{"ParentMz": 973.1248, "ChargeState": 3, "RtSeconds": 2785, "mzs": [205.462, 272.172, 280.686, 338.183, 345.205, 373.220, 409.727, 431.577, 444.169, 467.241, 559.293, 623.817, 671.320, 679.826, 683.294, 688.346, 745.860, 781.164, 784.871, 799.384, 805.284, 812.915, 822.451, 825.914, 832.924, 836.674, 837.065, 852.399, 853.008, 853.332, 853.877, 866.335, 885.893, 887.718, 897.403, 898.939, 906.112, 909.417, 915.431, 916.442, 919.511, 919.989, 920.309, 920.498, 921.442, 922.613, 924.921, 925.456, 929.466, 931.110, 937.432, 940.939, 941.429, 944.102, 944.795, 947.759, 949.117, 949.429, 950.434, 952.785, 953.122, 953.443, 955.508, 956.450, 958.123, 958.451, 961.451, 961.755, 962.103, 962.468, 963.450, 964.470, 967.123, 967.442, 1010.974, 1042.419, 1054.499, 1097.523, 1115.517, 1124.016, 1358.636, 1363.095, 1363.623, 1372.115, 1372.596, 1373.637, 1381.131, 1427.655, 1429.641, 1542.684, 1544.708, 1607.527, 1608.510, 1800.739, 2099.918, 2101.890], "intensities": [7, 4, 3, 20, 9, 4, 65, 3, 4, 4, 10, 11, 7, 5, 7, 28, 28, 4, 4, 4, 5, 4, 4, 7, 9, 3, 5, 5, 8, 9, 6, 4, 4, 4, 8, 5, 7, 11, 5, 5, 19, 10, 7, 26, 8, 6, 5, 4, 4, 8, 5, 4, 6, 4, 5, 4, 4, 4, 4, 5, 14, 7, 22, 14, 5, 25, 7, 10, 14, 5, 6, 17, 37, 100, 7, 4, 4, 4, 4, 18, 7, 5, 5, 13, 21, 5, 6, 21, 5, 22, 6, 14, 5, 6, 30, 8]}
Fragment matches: y4(2+) 280.686 | y5(2+) +E 345.205 | y6(2+) +E 409.727 | y7(2+) +D 467.241 | y9(2+) +AL 559.293 | y10(2+) +E 623.817 | y11(2+) +E 688.346 | y12(2+) +D 745.860 | y17(2+) 1010.974 | y19(2+) +PE 1124.016 | b7 671.320 | b9 +PE 897.403 | b11 +TV 1097.523 | b14 +TND 1427.655 | b15 +D 1542.684 | b17 +EE 1800.739 | b20 +ALD 2099.918 | b25(2+) 1372.115 | y4-NH3(2+) 272.172 | y7-NH3 916.442 | y11-NH3 1358.636 | y11-NH3(2+) 679.826 | y19-NH3(2+) 1115.517 | b25-H2O(2+) 1363.095 | b25-NH3(2+) 1363.623 | parent-H2O(3+) 967.123 | parent-NH3(3+) 967.442
Ranking:
- ASNGNARPETVTNDDEEALDEETKRR [probable, 90%]
Formula: C115H189N39O50
Monoisotopic mass: 2916.3445 Da
Bonds covered: 12 of 25
Source protein: RNA-binding protein 25 (RBM25, P49756)
Protein positions: 178-203
Species: Homo sapiens

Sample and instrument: Sample organism: Homo sapiens. Digestion: trypsin. The spectra come from Q Exactive HF, and fragmentation was by HCD.